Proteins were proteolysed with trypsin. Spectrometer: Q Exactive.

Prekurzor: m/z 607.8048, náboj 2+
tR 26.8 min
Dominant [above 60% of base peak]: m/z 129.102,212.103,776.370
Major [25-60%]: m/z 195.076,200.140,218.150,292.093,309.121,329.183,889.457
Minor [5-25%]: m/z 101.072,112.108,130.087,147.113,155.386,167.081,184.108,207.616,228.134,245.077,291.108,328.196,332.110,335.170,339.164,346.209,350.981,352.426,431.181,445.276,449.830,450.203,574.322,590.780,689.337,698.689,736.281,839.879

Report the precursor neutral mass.
Mass (neutral) 1213.595 Da, computed as (m/z − 1.00728) × 2.

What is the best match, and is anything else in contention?
NPNLSDEVQAK
Conf.: very strong, 99%

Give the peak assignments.
m/z 147.113: y1
m/z 218.150: y2
m/z 346.209: y3
m/z 445.276: y4
m/z 574.322: y5
m/z 689.337: y6
m/z 776.370: y7
m/z 889.457: y8
m/z 212.103: b2
m/z 129.102: y1-H2O
m/z 130.087: y1-NH3
m/z 200.140: y2-H2O
m/z 328.196: y3-H2O
m/z 329.183: y3-NH3
m/z 195.076: b2-NH3
m/z 309.121: b3-NH3
m/z 184.108: a2
m/z 228.134: int(NL)
m/z 245.077: int(DE)
m/z 332.110: int(SDE)
m/z 431.181: int(SDEV)
m/z 101.072: Q immonium

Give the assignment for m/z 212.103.
m/z 212.103 corresponds to b2, i.e. the first 2 residues (NP), charge 1+.